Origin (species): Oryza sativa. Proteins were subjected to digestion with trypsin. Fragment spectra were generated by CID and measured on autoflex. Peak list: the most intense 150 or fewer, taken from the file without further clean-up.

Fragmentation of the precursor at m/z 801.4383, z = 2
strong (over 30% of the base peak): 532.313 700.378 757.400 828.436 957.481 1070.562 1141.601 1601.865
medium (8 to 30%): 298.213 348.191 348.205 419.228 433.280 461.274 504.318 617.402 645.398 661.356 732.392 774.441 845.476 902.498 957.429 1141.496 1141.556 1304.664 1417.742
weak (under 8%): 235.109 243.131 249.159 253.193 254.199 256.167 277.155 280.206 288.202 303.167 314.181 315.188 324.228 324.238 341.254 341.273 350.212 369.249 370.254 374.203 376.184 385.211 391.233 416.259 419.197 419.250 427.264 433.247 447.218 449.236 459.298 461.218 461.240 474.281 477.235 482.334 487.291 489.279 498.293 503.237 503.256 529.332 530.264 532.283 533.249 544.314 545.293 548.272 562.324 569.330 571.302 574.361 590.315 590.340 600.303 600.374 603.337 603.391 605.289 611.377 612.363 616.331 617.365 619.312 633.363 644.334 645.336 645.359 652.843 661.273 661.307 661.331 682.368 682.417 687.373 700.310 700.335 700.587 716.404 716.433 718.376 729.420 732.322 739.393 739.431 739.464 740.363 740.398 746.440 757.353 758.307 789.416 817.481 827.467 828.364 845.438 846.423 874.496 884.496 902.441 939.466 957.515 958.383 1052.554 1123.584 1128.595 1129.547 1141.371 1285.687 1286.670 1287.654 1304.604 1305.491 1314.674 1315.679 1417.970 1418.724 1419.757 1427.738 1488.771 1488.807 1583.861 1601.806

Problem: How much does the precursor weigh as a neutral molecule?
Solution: Multiplying (m/z − 1.00728) by 2 gives a neutral mass of 1600.862 Da.

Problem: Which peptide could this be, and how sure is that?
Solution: LALYALEAGPEWIR
How sure: near certain, 99%

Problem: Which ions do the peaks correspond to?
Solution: [(235.109, "internal-YA"), (249.159, "internal-LY-CO"), (277.155, "internal-LY"), (288.202, "y2+"), (298.213, "b3+"), (348.191, "internal-ALY"), (385.211, "internal-ALEA"), (419.228, "internal-ALYA"), (433.280, "a4+"), (461.274, "b4+"), (474.281, "y3+"), (477.235, "internal-YALE"), (504.318, "a5+"), (532.313, "b5+"), (571.302, "y10++"), (617.402, "a6+"), (645.398, "b6+"), (682.368, "y5-H2O+"), (700.378, "y5+"), (739.393, "y6-H2O+"), (746.440, "a7+"), (757.400, "y6+"), (774.441, "b7+"), (817.481, "a8+"), (827.467, "b8-H2O+"), (828.436, "y7+"), (845.476, "b8+"), (884.496, "b9-H2O+"), (902.498, "b9+"), (939.466, "y8-H2O+"), (957.481, "y8+"), (1052.554, "y9-H2O+"), (1070.562, "y9+"), (1123.584, "y10-H2O+"), (1128.595, "b11+"), (1141.601, "y10+"), (1304.664, "y11+"), (1314.674, "b12+"), (1315.679, "b12+ isotope"), (1417.742, "y12+"), (1601.865, "precursor+")]

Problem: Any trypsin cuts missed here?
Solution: No site was missed.

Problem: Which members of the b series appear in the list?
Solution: b3, b4, b5, b6, b7, b8, b9, b11 and b12.

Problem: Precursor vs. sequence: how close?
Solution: Calc. m/z 801.4379, error +0.4 ppm.